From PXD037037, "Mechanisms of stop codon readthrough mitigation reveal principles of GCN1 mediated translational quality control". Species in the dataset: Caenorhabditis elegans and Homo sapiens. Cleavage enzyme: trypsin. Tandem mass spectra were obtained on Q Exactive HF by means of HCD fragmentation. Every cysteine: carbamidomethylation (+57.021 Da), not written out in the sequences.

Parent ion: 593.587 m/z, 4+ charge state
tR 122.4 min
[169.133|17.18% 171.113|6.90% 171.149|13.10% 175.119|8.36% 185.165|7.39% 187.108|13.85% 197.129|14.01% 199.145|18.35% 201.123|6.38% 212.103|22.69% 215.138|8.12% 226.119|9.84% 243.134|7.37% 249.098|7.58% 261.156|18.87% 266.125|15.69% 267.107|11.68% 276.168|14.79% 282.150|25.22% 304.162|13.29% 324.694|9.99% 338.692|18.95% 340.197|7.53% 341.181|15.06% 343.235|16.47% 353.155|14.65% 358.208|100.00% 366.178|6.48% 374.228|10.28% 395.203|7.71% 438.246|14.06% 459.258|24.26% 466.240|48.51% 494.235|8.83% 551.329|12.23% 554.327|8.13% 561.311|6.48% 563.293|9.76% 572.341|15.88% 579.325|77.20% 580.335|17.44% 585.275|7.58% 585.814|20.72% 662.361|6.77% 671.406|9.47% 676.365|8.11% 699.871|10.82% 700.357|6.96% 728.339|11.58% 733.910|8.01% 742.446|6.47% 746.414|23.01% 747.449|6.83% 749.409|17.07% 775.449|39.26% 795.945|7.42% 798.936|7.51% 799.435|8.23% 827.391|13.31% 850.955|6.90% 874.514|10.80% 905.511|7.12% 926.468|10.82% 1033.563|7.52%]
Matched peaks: {"261.156": "y2", "358.208": "y3", "459.258": "y4", "572.341": "y5", "671.406": "y6", "742.446": "y7", "905.511": "y8", "1033.563": "y9", "585.814": "y10^2", "699.871": "y12^2", "749.409": "y13^2", "798.936": "y14^2", "201.123": "b2", "395.203": "b4", "466.240": "b5", "579.325": "b6", "338.692": "b7^2", "775.449": "b8", "874.514": "b9", "733.910": "b14^2", "850.955": "b16^2", "340.197": "y3-H2O", "341.181": "y3-NH3", "554.327": "y5-H2O", "561.311": "b6-H2O", "438.246": "a5", "551.329": "a6", "747.449": "a8", "169.133": "int PV-CO", "171.113": "int AV", "171.149": "int VV-CO", "197.129": "int PV", "199.145": "int VV", "212.103": "int PN", "215.138": "int LT", "249.098": "int EH-H2O", "266.125": "int HQ", "267.107": "int EH", "353.155": "int SGHA", "366.178": "int VEH", "494.235": "int VEHQ", "799.435": "y14^2 iso1"}
Best candidate: LSGHALPVVVVEHQYAVLTPNK
Match confidence: almost certain, 99%
Mods: none; Chemical formula: C109H175N29O30; Share of listed intensity explained: 73%; Cleavages seen: 17 of 21; Species: Caenorhabditis elegans